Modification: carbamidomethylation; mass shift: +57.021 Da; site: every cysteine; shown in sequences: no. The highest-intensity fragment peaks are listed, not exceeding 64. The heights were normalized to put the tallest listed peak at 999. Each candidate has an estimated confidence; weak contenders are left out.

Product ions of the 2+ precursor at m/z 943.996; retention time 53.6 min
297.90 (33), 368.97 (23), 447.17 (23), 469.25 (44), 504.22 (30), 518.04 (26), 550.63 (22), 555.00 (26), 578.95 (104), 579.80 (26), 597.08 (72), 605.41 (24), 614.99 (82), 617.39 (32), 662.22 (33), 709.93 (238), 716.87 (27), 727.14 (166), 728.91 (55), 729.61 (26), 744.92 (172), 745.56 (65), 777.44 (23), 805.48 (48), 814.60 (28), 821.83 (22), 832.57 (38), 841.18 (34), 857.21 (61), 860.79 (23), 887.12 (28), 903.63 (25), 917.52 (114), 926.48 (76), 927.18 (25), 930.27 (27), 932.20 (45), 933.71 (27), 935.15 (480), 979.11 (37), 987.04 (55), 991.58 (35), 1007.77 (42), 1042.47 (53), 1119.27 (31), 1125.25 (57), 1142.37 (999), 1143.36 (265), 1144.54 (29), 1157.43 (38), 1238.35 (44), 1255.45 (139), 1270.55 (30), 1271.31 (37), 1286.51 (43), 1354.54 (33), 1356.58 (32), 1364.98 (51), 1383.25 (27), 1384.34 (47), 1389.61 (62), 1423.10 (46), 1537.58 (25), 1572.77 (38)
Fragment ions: b2-NH3+ (297.90), y4+ (447.17), y5+ (504.22), b5-NH3+ (614.99), b6-H2O+ (727.14), b6+ (744.92), y9+ (932.20), parent-H2O++ (935.15), y11+ (1142.37), y11+ iso1 (1143.36), b10+ (1157.43), y12+ (1255.45), b11+ (1270.55), y13+ (1356.58), b14-NH3+ (1537.58), y15+ (1572.77)
Match: QWDTTLPLAMIIGNEGK
Assignment confidence: 99%
Theoretical neutral mass: 1885.9608 Da; Matched intensity: 55%; Backbone bonds with an ion: 9 of 16; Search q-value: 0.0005; From protein: 23S rRNA (Guanosine2251-2'-O)-methyltransferase (C8U37_11167, A0A2T5IJJ1); Taxon: Trichococcus patagoniensis; Observed mass: 1885.977 Da; Residues the ladder does not order: Q1-W2, D3-T4, P7-L8, A9-M10, N14-K17

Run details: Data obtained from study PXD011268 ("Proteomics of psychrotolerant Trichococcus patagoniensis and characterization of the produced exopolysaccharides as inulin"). The sample analysed here came from Trichococcus patagoniensis. Recorded for this sample: strain: DSM 18806T; material: cells; treatment: growth at 0 °C; extract: French press lysate, in-gel tryptic digest; fraction: gel slice c. Digestion of the proteins employed trypsin. MS2 spectra: CID, acquired on LTQ Orbitrap. The fragment scans are low resolution (about ±0.5 m/z).